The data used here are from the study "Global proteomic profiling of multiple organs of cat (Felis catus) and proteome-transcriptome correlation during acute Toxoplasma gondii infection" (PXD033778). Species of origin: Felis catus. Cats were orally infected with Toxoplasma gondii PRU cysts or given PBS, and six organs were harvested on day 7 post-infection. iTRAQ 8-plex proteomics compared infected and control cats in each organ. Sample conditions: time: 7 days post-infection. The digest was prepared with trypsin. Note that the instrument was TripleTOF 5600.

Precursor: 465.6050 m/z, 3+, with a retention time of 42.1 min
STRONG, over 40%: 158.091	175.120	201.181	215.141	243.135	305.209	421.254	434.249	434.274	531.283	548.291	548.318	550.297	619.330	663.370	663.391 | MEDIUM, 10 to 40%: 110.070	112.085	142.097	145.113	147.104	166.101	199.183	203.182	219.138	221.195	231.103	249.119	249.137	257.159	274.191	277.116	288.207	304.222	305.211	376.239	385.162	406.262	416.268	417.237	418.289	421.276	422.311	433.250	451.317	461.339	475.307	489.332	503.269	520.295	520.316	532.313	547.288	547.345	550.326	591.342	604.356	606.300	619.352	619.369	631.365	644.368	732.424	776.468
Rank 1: [iTRAQ8plex]-ELGFLDQLR
Certainty: 99%
Calculated monoisotopic mass: 1393.7872 Da | Share of listed intensity explained: 23% | Cleavages seen: 8 of 8 | Neutral mass: 1393.793 Da | Residues the ladder does not order: none
Peak labels:
y1	175.120
y2	288.207
y3	416.268
y4	531.283
y5	644.368
b1	434.249
b2	547.345
b3	604.356
y1-NH3	158.091
a1	406.262
intact tag	305.211